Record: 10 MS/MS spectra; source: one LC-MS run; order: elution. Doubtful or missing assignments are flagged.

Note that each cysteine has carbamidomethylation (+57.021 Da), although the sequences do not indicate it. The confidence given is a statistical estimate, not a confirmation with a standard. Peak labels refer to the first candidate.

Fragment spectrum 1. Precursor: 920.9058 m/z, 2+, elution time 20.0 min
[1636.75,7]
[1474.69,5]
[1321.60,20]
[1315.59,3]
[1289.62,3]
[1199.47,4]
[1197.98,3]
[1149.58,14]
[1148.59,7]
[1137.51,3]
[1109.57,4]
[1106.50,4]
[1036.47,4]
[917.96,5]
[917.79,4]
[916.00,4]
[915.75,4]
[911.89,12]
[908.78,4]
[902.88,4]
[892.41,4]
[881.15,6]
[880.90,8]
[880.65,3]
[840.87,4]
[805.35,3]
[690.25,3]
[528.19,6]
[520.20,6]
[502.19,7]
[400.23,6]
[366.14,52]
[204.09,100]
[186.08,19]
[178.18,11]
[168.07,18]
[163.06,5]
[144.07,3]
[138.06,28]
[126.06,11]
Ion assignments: 400.23 -> y4+, 502.19 -> b7-H2O+, 520.20 -> b7+, 805.35 -> y19++, 892.41 -> y10+, 911.89 -> precursor-H2O++, 1036.47 -> y12+, 1137.51 -> y13+, 1321.60 -> y15+
Suggested sequence: SGSGSGSPSTGSSGSSSSPGAR (confidence 90%)
Calculated mass: 1839.7831 Da; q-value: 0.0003; Source protein: Aspartyl/asparaginyl beta-hydroxylase (Asph, Q8BSY0); Observed mass: 1839.797 Da; Order not fixed by the main ion series: S1-S3, G4-S7, P8-S9, G11-S12, S13-S18, P19-R22

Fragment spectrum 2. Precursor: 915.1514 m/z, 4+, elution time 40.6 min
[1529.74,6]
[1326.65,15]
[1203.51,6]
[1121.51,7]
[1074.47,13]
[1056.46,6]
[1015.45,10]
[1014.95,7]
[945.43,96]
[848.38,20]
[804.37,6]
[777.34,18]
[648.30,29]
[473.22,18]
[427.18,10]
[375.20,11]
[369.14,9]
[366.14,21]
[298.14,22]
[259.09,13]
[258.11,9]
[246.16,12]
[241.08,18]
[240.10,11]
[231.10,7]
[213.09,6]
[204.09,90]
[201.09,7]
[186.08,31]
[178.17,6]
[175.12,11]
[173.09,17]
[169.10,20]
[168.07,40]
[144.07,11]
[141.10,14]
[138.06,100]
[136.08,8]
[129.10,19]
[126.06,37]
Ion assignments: 175.12 -> y1+, 240.10 -> b2-H2O+, 241.08 -> b2-NH3+, 246.16 -> y2+, 258.11 -> b2+, 298.14 -> internal EPA, 369.14 -> b3-H2O+, 375.20 -> y3+, 427.18 -> internal PAEE, 473.22 -> y9++, 648.30 -> y6+, 777.34 -> y7+, 848.38 -> y8+, 945.43 -> y9+, 1014.95 -> b18++, 1015.45 -> b18++ isotope, 1056.46 -> y10-H2O+, 1074.47 -> y10+, 1203.51 -> y11+
Suggested sequence: EQEAEKVDEEEGEKTEPAPAEEQ(deam)EPAEGTDQ(deam)AR (confidence 80%) / EQEAEKVDEEEGEKTEPAPAEEQEPAEGTDQ(deam)AR via the M+1 peak (confidence 5%)
Source protein: A-kinase anchor protein 12 (Akap12, Q9WTQ5); Observed mass: 3656.576 Da

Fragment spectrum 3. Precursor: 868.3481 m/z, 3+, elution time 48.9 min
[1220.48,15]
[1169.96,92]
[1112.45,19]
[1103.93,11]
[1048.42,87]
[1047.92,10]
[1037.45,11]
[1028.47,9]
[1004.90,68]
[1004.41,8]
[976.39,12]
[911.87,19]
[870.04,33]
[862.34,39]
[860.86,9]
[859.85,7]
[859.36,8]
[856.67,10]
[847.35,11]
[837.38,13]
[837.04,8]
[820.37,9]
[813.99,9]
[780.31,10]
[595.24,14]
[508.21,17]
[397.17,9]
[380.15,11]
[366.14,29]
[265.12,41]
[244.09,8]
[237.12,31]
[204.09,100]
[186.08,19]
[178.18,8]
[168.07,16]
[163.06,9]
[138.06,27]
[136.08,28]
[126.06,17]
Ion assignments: 136.08 -> imm. Y, 237.12 -> a2+, 244.09 -> internal DQ, 265.12 -> b2+, 380.15 -> b3+, 508.21 -> b4+, 595.24 -> b5+, 780.31 -> y19+++, 813.99 -> y20+++, 847.35 -> y13++, 862.34 -> precursor-H2O+++, 911.87 -> y14++, 976.39 -> y15++, 1004.90 -> y16++, 1028.47 -> y8+, 1048.42 -> y17++, 1103.93 -> y18-NH3++, 1112.45 -> y18++, 1169.96 -> y19++, 1220.48 -> y20++
Suggested sequence: YTDQSGEEEEDYESEEQ(deam)LQ(deam)HR (confidence 80%)
Observed mass: 2602.022 Da

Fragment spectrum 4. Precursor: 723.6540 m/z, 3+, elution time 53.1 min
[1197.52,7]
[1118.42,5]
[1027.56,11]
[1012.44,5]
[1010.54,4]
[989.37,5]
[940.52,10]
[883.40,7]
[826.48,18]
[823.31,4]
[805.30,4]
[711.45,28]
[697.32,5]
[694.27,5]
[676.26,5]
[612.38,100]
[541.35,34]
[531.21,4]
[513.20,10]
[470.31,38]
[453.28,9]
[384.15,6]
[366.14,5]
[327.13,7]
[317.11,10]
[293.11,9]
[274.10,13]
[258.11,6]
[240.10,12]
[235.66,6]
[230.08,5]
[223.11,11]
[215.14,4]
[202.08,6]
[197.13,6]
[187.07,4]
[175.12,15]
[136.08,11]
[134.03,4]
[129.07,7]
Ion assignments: 136.08 -> imm. Y, 175.12 -> y1+, 187.07 -> internal GE, 197.13 -> internal PV, 202.08 -> internal SN, 230.08 -> internal ND, 235.66 -> y4++, 240.10 -> b2-H2O+, 258.11 -> b2+, 274.10 -> internal SGE, 293.11 -> internal EY, 317.11 -> internal SND, 327.13 -> b3-H2O+, 384.15 -> b4-H2O+, 453.28 -> y4-NH3+, 470.31 -> y4+, 513.20 -> b5-H2O+, 531.21 -> b5+, 541.35 -> y5+, 612.38 -> y6+, 676.26 -> b6-H2O+, 694.27 -> b6+, 711.45 -> y7+, 805.30 -> b7-H2O+, 823.31 -> b7+, 826.48 -> y8+, 940.52 -> y9+, 1010.54 -> y10-NH3+, 1027.56 -> y10+
Suggested sequence: EQSGEYECSASNDVAAPVVR via the M+1 peak (confidence 70%)
Observed mass: 2167.940 Da (M+1 peak)

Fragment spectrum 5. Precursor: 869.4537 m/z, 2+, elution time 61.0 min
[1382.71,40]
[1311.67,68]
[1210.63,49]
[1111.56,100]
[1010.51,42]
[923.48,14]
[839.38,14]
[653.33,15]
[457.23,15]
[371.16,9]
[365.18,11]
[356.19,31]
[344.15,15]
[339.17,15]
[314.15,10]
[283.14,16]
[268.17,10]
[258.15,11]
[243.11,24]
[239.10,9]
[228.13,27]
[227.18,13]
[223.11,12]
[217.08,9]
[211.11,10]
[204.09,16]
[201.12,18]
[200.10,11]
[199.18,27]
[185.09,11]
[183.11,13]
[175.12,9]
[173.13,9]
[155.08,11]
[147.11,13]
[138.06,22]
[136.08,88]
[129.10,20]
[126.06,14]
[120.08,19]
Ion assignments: 120.08 -> imm. F, 136.08 -> imm. Y, 155.08 -> internal PG, 173.13 -> internal TV-CO, 183.11 -> internal TV-H2O, 200.10 -> internal QA, 201.12 -> internal TV, 211.11 -> b2-NH3+, 228.13 -> b2+, 239.10 -> y2+, 243.11 -> internal NQ, 268.17 -> internal PGL, 314.15 -> internal NQA, 339.17 -> b3-NH3+, 356.19 -> b3+, 653.33 -> y6+, 923.48 -> y8+, 1010.51 -> y9+, 1111.56 -> y10+, 1210.63 -> y11+, 1311.67 -> y12+, 1382.71 -> y13+
Suggested sequence: LNQATVTSNRPGLFYG (confidence 99%)
Calculated mass: 1736.8846 Da; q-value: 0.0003; Observed mass: 1736.893 Da; Order not fixed by the main ion series: L1-N2, N9-R10, P11-F14, Y15-G16

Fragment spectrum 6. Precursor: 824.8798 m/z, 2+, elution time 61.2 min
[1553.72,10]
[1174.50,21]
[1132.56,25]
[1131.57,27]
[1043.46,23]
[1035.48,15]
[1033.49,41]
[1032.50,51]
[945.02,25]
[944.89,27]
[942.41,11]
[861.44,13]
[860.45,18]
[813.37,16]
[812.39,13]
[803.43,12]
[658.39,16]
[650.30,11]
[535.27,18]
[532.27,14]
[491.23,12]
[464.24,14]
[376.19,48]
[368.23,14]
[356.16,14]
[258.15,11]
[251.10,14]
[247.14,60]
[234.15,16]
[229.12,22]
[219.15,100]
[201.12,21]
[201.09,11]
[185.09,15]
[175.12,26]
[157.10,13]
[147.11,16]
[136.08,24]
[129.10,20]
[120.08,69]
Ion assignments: 120.08 -> imm. F, 129.10 -> y1-H2O+, 136.08 -> imm. Y, 147.11 -> y1+, 201.12 -> internal VE-CO, 219.15 -> a2+, 229.12 -> internal VE, 234.15 -> y2+, 247.14 -> b2+, 376.19 -> b3+, 464.24 -> y4+, 535.27 -> y5+, 650.30 -> y6+, 813.37 -> y7+, 942.41 -> y8+, 1043.46 -> y9+, 1174.50 -> y10+
Suggested sequence: FVEVMTEYN(deam)ATQ(deam)SK (confidence 99%)
Calculated mass: 1647.7338 Da; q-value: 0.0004; Observed mass: 1647.745 Da; Order not fixed by the main ion series: F1-V2, T11-Q12

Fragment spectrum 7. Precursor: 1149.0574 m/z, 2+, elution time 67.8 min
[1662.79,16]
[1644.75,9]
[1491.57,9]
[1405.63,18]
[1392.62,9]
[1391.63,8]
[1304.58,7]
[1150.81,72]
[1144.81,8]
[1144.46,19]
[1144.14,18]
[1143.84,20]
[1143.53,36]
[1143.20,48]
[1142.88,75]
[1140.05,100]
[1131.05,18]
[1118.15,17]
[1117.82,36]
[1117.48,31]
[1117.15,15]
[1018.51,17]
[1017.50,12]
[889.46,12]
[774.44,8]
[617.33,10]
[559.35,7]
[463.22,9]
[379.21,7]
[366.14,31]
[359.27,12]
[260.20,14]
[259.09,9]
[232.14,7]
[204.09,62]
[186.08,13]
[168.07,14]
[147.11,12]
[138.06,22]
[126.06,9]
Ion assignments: 232.14 -> y2+, 379.21 -> y3+, 617.33 -> b6-H2O+, 1140.05 -> precursor-H2O++, 1304.58 -> y12+, 1405.63 -> y13+, 1644.75 -> y16-H2O+
Suggested sequence: LSFTSVGSITSGYSQ(deam)SSQ(deam)VFGR (confidence 50%)
Observed mass: 2296.100 Da

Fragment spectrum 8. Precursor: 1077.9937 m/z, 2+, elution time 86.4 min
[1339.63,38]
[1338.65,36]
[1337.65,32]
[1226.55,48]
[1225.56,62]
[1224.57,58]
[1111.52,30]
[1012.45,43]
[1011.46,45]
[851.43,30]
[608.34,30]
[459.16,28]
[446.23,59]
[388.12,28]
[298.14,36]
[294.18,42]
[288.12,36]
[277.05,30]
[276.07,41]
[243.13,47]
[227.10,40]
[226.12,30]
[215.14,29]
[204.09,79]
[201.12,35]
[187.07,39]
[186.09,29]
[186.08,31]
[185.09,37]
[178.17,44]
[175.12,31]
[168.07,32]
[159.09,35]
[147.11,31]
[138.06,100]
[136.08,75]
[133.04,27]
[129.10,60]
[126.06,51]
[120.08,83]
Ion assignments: 120.08 -> imm. F, 129.10 -> y1-H2O+, 133.04 -> imm. C(cam), 147.11 -> y1+, 187.07 -> b2+, 294.18 -> y2+, 608.34 -> y5+, 851.43 -> y7+, 1011.46 -> y8+, 1225.56 -> y10+, 1338.65 -> y11+
Suggested sequence: GQ(deam)CDLELIN(deam)VCNENSLFK (confidence 30%) / GQ(deam)CDLELINVCN(deam)ENSLFK (confidence 30%) / GQCDLELIN(deam)VCN(deam)ENSLFK (confidence 10%) / GQCDLELIN(deam)VCNENSLFK via the M+1 peak (confidence 5%)
Observed mass: 2153.973 Da

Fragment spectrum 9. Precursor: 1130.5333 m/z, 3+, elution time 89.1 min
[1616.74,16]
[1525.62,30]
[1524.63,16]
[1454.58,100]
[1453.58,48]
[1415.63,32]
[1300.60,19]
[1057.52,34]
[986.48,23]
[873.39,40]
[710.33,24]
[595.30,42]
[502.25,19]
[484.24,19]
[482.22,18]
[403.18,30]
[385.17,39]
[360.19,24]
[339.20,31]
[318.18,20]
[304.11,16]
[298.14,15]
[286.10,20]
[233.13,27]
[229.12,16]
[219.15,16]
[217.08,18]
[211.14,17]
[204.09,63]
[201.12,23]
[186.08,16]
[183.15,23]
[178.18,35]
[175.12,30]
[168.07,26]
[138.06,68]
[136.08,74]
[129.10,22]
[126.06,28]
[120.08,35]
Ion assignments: 120.08 -> imm. F, 136.08 -> imm. Y, 175.12 -> y1+, 360.19 -> b3-H2O+, 1453.58 -> y12+, 1524.63 -> y13+
Suggested sequence: YTIVVSATASDAAPLQ(deam)YLAPYSGCSMGEYFR (confidence 40%)
Observed mass: 3388.578 Da

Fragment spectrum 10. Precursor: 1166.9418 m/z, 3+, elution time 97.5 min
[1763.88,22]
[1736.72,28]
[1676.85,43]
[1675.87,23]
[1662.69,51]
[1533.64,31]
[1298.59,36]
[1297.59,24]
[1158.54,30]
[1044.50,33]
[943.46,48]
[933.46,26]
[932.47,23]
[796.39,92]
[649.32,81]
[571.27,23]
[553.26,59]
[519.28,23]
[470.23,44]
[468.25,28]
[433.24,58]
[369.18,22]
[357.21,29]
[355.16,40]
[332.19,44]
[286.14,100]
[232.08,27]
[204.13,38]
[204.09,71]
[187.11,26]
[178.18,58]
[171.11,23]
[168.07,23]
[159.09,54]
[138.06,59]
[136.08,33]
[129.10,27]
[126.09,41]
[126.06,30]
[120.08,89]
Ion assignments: 129.10 -> y1-H2O+, 136.08 -> imm. Y, 171.11 -> b2+, 286.14 -> b3+, 357.21 -> y3-H2O+, 519.28 -> y5+, 933.46 -> y9+, 1676.85 -> y16+, 1763.88 -> y17+
Suggested sequence: VADVSISEVTTLLGNVHSPVVEGYVGEN(deam)ISGEVK (confidence 30%) / VADVSISEVTTLLGNVHSPVVEGYVGENISGEVK via the M+1 peak (confidence 10%) / VADVSISEVTTLLGN(deam)VHSPVVEGYVGENISGEVK (confidence 5%)
Observed mass: 3497.804 Da

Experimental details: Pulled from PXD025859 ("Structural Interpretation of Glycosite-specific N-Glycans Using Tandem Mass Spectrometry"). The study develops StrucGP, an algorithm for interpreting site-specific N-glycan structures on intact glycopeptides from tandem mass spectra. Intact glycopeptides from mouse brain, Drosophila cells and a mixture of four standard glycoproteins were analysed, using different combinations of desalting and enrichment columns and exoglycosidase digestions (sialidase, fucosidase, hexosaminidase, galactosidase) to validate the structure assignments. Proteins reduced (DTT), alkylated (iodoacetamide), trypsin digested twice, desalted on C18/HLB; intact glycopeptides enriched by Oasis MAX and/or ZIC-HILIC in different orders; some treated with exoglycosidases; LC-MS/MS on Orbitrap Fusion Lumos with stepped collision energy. Sample details: organism: Mus musculus; material: brain; treatment: sialidase. The protein sample was treated with trypsin for digestion. MS instrument: Orbitrap Fusion Lumos | fragmentation: HCD.